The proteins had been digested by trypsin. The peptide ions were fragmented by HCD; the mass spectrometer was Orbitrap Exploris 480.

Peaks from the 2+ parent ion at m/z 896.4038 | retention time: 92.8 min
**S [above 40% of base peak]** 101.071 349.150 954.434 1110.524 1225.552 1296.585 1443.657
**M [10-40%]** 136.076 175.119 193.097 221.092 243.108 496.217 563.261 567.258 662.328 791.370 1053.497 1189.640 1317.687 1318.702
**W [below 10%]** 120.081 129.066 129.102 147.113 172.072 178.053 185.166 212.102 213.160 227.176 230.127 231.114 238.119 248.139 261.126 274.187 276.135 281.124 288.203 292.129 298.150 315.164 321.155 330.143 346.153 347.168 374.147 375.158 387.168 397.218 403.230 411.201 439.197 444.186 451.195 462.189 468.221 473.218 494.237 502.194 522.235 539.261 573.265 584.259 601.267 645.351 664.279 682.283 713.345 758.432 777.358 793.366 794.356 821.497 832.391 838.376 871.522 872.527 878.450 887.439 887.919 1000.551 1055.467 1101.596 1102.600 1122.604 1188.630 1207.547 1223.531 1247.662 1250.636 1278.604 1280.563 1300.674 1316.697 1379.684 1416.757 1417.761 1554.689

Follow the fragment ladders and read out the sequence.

Precursor: m/z 896.4038; charge: 2+; neutral mass: 1790.793 Da.

From the C-terminus, the y series, with water plus one proton (19.018) as its origin:
y1 175.119: +156.101 = R
y2 274.187: +99.068 = V
y3 403.230: +129.043 = E
y4 563.261: +160.031 = C(+57.02)
y5 662.328: +99.067 = V
y6 791.370: +129.042 = E
y7 954.434: +163.064 = Y
y8 1053.497: +99.063 = V
y9 1110.524: +57.027 = G
y10 1225.552: +115.028 = D
y11 1296.585: +71.033 = A
y12 1443.657: +147.072 = F
How far from the last y ion to MH+? 348.14 = a gap, not read here

b ladder, read from the N-terminal end, beginning with a proton (1.007):
b2 221.092: +220.085 = possibly G + Y
b3 349.150: +128.058 = Q
b4 496.217: +147.067 = F
b5 567.258: +71.041 = A
b6 682.283: +115.025 = D
b? 838.376: +156.093 = possibly R, or G + V

These singly charged ions give only part of the sequence: [gap 220.085]QFADGVYEVC[Carbamidomethyl]EVR.

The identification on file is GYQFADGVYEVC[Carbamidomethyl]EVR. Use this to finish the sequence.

220.085 = GY (calculated 220.085)
The peptide's calculated mass is 1790.793 Da.

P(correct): 99%
Identified fragments:
101.071	imm(Q)
120.081	imm(F)
136.076	imm(Y)
175.119	y1
193.097	a2
221.092	b2
248.139	internal QF-CO
274.187	y2
276.135	internal QF
292.129	internal YQ
321.155	a3
347.168	internal QFA
349.150	b3
403.230	y3
439.197	internal YQF
468.221	a4
496.217	b4
539.261	a5
563.261	y4
567.258	b5
662.328	y5
664.279	b6-H2O
682.283	b6
777.358	y13-H2O^2
791.370	y6
838.376	b8
954.434	y7
1053.497	y8
1110.524	y9
1207.547	y10-H2O
1225.552	y10
1296.585	y11
1443.657	y12
1554.689	y13-NH3
Apparently also in the isolation window: GNAMVQSTEILGHYLR (2+), giving b2 172.072, b3 243.108, y2 288.203, b4 374.147, b5 473.218, y5 645.351, y6 758.432, y8 1000.551, y10 1188.630, y11 1316.697